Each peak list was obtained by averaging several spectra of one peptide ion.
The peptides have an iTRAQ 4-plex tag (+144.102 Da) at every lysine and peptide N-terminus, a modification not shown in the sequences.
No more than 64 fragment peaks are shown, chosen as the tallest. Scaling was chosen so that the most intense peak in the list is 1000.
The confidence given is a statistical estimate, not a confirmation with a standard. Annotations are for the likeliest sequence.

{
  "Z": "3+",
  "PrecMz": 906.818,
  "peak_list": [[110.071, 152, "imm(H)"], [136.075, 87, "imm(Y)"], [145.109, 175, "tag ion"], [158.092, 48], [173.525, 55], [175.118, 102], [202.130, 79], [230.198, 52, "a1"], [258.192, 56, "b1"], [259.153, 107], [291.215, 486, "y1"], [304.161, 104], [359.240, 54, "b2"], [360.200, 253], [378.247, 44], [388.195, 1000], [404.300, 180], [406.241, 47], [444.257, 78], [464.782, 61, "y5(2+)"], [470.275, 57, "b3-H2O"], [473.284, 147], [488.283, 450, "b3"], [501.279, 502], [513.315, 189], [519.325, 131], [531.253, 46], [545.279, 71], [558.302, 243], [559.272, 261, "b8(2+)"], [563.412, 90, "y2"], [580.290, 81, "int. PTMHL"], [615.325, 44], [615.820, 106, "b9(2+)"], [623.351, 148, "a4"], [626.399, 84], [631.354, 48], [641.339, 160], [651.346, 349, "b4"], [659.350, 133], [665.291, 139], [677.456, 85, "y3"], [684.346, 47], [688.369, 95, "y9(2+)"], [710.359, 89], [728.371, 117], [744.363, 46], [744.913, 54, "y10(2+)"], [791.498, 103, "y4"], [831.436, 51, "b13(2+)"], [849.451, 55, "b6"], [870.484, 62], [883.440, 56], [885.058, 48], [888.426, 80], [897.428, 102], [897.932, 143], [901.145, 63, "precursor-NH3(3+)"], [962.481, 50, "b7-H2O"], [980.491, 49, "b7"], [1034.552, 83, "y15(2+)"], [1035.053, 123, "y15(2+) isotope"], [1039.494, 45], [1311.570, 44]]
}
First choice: ITEYPTMHLIFGNEHNNKK
Estimated probability: 99%
Elemental formula: C114[13C]9H192N31[15N]3O33S; Share of listed intensity explained: 41%; Bond coverage: 15 of 18

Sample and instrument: The sample derives from Plasmodium falciparum. These are HCD spectra.